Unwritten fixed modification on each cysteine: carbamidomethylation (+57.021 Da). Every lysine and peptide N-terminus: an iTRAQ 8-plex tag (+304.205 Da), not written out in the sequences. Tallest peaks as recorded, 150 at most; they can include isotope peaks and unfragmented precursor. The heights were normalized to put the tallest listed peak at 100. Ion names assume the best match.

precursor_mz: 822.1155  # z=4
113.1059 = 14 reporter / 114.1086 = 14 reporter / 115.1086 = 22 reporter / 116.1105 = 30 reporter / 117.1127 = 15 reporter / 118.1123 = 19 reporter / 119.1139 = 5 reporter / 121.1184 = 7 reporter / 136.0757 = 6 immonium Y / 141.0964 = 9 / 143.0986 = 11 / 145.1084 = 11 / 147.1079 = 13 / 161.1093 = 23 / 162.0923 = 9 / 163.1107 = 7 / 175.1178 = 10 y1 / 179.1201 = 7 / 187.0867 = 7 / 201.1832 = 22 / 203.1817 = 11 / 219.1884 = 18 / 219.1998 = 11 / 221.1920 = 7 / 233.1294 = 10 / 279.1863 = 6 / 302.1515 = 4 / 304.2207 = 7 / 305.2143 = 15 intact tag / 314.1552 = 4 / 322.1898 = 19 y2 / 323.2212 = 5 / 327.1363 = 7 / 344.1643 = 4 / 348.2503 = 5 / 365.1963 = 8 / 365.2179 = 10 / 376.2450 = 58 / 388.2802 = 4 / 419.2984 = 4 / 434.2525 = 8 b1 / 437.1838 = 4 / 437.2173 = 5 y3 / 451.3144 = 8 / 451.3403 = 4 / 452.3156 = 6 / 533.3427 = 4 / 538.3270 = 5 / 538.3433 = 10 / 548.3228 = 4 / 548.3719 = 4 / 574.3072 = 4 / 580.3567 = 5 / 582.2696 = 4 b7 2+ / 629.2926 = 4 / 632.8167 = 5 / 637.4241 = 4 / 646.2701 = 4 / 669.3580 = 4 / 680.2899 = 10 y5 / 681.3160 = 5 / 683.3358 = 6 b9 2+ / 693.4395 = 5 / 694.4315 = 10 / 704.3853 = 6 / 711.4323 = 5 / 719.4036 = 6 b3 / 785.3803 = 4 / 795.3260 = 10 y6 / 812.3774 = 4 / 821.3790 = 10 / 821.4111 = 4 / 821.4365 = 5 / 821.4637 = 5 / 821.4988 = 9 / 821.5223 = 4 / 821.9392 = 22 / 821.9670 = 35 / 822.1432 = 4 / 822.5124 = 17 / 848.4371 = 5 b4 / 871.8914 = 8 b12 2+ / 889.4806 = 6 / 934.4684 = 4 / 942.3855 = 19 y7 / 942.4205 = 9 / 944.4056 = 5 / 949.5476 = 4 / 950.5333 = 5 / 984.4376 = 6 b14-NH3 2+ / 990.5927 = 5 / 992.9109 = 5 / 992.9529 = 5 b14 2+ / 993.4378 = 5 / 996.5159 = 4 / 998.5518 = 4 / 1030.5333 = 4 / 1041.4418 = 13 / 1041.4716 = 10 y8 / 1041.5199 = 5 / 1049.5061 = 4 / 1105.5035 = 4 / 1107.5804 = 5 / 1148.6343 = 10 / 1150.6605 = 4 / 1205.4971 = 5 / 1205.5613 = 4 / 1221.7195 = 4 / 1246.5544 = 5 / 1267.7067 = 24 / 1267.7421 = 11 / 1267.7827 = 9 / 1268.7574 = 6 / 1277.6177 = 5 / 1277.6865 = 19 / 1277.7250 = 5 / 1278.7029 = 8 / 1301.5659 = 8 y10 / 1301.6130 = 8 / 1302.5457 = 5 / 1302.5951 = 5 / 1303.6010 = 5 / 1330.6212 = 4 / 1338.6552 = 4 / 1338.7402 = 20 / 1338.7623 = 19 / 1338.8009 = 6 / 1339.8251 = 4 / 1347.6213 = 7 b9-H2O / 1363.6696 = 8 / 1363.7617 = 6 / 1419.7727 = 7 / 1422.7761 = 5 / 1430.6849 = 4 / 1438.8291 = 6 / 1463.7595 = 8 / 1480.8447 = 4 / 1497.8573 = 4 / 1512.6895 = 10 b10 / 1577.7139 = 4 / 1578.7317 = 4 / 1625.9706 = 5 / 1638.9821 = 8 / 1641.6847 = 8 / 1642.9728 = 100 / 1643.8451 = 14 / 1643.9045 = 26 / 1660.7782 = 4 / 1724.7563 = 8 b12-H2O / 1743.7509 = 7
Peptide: EREEEEGTTM[Oxidation]ETQNPYVFDNEDFR
P(correct): 99%
Mods: oxidation on M10
Matched intensity: 23%
Protein's organism: Arachis hypogaea
Observed mass: 3284.433 Da
Residues the ladder does not order: R2-E3, E5-G7, E11-T12, Q13-N14, P15-Y16, N20-E21

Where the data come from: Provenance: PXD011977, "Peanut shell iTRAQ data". The sample comes from Arachis hypogaea. Sample conditions: run type: fraction series; material: shell; extract: high-pH reversed-phase peptide fraction; itraq channels: mixed treatment conditions. Enzyme: trypsin. Acquired on TripleTOF 5600.